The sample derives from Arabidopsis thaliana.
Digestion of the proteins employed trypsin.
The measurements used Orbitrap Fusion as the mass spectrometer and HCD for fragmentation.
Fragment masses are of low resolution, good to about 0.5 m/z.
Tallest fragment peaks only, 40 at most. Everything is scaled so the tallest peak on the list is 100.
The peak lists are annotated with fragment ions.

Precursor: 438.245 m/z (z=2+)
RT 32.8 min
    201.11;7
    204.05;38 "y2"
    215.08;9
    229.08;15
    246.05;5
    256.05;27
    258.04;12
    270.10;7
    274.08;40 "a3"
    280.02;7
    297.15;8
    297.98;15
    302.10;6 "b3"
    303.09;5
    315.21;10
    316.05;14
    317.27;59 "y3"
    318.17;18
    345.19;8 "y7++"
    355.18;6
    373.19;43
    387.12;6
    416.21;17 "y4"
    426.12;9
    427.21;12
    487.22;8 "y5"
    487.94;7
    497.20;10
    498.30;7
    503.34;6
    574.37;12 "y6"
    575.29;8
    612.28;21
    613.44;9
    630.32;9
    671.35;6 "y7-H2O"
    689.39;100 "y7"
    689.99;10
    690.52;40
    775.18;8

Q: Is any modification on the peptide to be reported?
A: No, none.

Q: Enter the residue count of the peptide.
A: 9 residues in total.

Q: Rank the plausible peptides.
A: SVDSAVLGK
Reliability: almost certain, 99%

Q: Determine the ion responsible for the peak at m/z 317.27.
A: Ion: y3. m/z: 317.27. Corresponds to the last 3 residues (LGK), charge 1+.

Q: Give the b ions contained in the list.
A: b3.

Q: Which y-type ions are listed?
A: y2, y3, y4, y5, y6 and y7.